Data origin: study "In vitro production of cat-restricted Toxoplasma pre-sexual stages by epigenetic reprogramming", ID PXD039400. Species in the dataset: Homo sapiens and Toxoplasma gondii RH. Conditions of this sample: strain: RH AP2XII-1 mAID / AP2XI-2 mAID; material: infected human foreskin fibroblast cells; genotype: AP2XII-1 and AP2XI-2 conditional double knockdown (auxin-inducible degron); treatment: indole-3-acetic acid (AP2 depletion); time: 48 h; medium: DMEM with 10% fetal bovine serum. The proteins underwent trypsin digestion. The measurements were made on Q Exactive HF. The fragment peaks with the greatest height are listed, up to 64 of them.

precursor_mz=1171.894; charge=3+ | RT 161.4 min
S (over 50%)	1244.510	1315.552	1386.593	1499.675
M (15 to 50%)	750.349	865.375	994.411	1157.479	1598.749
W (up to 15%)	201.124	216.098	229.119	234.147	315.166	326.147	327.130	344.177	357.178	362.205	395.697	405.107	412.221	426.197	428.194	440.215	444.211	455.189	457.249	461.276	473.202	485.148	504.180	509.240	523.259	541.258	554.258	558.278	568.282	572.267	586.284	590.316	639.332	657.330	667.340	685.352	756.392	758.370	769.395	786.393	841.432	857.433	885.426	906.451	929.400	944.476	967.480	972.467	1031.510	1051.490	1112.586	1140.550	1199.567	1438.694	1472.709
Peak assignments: 234.147: y2, 362.205: y3, 461.276: y4, 590.316: y5, 750.349: y6, 865.375: y7, 994.411: y8, 1157.479: y9, 1244.510: y10, 1315.552: y11, 1386.593: y12, 1499.675: y13, 1598.749: y14, 229.119: b2, 357.178: b3, 444.211: b4, 572.267: b5, 685.352: b6, 786.393: b7, 972.467: b9, 1472.709: b14, 426.197: b4-H2O, 554.258: b5-H2O, 667.340: b6-H2O, 1140.550: b11-H2O, 885.426: b17-NH3++, 201.124: a2, 944.476: a9, 216.098: int(QS), 315.166: int(TVN), 405.107: int(EDC[Carbamidomethyl]), 473.202: int(EQSQ), 504.180: int(DC[Carbamidomethyl]EV)
Rank 1: VEQSQLTGESVTVNKDAEVLAASYEDC[Carbamidomethyl]EVQSK, 99%
Formula: C146H237N39O59S
Explained intensity: 80%
Backbone bonds with an ion: 21 of 31
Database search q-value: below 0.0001
Taxon: Toxoplasma gondii
Measured neutral mass: 3512.660 Da